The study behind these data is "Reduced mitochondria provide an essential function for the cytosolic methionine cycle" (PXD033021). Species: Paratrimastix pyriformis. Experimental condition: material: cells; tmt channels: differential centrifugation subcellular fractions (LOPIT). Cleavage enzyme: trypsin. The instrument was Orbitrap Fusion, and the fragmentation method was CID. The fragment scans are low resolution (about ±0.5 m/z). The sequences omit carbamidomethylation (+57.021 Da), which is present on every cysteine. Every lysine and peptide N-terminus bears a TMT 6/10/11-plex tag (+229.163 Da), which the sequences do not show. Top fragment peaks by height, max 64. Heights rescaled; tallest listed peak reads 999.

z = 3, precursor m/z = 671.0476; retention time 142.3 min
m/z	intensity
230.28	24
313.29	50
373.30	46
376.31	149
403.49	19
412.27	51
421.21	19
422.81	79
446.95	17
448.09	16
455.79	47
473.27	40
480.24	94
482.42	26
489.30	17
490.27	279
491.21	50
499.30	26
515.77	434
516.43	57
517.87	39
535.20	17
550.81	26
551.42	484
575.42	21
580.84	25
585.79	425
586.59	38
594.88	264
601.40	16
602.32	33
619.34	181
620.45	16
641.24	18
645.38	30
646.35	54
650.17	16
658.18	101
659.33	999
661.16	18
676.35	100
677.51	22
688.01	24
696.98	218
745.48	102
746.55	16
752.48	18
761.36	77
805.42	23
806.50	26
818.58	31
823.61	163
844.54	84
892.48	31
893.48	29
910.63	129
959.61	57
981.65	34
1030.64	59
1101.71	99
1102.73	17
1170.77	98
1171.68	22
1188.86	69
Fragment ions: 376.31 (y1) | 490.27 (y2) | 619.34 (y3) | 676.35 (y4) | 823.61 (y5) | 412.27 (y5++) | 910.63 (y6) | 455.79 (y6++) | 981.65 (y7) | 499.30 (b3) | 646.35 (b4) | 745.48 (b5) | 844.54 (b6) | 959.61 (b7) | 480.24 (b7++) | 1030.64 (b8) | 515.77 (b8++) | 1101.71 (b9) | 551.42 (b9++) | 1188.86 (b10) | 594.88 (b10++) | 696.98 (b12++) | 761.36 (b13++) | 818.58 (b14++) | 473.27 (y2-NH3) | 602.32 (y3-NH3) | 806.50 (y5-NH3) | 892.48 (y6-H2O) | 1170.77 (b10-H2O) | 585.79 (b10-H2O++) | 688.01 (b12-H2O++) | 659.33 (b11-H2O++ or y4-NH3) | 620.45 (y3 isotope) | 677.51 (y4 isotope) | 746.55 (b5 isotope) | 1102.73 (b9 isotope) | 1171.68 (b10-H2O isotope)
Candidate: GVLFVVDAASFGENK 0.99
Monoisotopic mass: 2010.1192 Da | Error: +0.9 ppm | Explained intensity: 86% | Bonds covered: 12 of 14 | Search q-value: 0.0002 | Species: Paratrimastix pyriformis